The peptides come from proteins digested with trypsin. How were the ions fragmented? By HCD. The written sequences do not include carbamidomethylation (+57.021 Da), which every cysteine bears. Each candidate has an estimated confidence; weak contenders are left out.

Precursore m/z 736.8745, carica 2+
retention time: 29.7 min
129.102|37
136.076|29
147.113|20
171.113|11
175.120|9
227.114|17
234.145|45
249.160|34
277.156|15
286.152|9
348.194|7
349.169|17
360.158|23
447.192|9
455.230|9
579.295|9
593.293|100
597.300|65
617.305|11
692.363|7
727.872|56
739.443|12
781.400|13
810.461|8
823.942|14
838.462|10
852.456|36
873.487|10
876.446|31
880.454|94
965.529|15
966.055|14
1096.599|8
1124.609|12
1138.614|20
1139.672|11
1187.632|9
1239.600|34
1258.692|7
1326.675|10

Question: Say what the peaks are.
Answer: 147.113 y1, 234.145 y2, 349.169 y3, 593.293 y5, 692.363 y6, 876.446 y8, 286.152 b2, 597.300 b5, 880.454 b8, 1239.600 b11, 129.102 y1-18, 1326.675 y12-17, 579.295 b5-18, 852.456 a8, 727.872 prec-18^2+, 360.158 internal PFD, 447.192 internal PFDS

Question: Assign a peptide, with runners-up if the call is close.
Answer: (ac)-SRPVDPSVPFDSK
Match probability: 99%

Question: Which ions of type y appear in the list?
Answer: y1, y2, y3, y5, y6 and y8.

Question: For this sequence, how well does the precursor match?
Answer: Calculated m/z 736.8726 implies an error of +2.5 ppm.

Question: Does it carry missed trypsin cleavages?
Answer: The peptide contains none.